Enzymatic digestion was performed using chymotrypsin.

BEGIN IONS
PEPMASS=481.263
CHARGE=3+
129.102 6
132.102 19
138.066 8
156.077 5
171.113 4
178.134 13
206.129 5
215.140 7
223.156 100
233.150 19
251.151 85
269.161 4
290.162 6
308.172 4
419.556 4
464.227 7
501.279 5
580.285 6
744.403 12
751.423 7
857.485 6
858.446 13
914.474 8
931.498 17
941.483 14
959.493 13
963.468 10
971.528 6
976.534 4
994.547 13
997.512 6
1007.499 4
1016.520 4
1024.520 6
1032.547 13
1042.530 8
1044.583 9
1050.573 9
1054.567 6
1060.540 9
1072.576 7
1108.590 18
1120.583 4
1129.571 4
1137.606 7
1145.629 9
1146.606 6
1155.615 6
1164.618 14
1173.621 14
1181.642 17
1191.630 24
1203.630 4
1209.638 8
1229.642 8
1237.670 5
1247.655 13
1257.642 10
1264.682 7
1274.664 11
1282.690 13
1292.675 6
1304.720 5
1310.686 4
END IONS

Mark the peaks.
y1 132.102
y2 233.150
y11 1191.630
y12 1304.720
b2 251.151
b3 308.172
b7 751.423
b9 994.547
b10 1108.590
b11 1209.638
b12 1310.686
y2-H2O 215.140
y11-H2O 1173.621
b3-H2O 290.162
b5-H2O 464.227
b9-H2O 976.534
b12-H2O 1292.675
a2 223.156
a11 1181.642
a12 1282.690
internal LG 171.113

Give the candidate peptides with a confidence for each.
1. HLGSSIRKDNTTL - confident, 99%

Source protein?
D-2-hydroxyglutarate dehydrogenase, mitochondrial (dhgd-1, G5EE46), residues 206 to 218.

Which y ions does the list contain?
y1, y2, y11 and y12.

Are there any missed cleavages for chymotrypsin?
Missed sites: 1, after L2.